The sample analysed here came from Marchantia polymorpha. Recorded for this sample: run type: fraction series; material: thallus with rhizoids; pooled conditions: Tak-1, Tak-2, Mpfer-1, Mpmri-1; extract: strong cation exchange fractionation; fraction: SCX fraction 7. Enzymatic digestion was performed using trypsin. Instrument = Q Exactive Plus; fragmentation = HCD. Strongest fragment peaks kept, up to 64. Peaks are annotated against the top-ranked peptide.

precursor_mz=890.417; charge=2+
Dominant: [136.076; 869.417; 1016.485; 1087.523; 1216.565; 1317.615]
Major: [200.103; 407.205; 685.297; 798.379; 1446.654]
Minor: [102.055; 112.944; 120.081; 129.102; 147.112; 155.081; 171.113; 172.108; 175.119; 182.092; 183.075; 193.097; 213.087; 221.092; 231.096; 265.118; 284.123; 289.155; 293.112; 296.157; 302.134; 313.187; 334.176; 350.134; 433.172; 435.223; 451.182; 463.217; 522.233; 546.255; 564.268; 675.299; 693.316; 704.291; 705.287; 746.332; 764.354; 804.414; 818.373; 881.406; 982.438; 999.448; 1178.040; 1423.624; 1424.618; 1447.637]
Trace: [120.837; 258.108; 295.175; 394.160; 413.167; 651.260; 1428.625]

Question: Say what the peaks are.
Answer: [(102.055, "immonium E"), (120.081, "immonium F"), (136.076, "immonium Y"), (171.113, "b2"), (175.119, "y1"), (193.097, "int GY-CO"), (213.087, "int ET-H2O"), (221.092, "int GY"), (231.096, "int ET"), (265.118, "int YE-CO"), (284.123, "int TEA-H2O"), (293.112, "int YE"), (302.134, "int TEA"), (334.176, "b3"), (350.134, "int GYE"), (394.160, "int YET"), (407.205, "y3"), (435.223, "a4"), (451.182, "int GYET"), (463.217, "b4"), (522.233, "y4"), (546.255, "b5-H2O"), (564.268, "b5"), (675.299, "b6-H2O"), (685.297, "y5"), (746.332, "b7-H2O"), (798.379, "y6"), (869.417, "y7"), (881.406, "parent-H2O^2"), (1016.485, "y8"), (1087.523, "y9"), (1216.565, "y10"), (1317.615, "y11"), (1446.654, "y12")]

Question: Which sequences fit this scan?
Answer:
1. LGYETEAFAIYDTMR [secure, 99%]

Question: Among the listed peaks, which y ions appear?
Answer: y1, y3, y4, y5, y6, y7, y8, y9, y10, y11 and y12.

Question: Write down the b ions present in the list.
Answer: b2, b3, b4 and b5.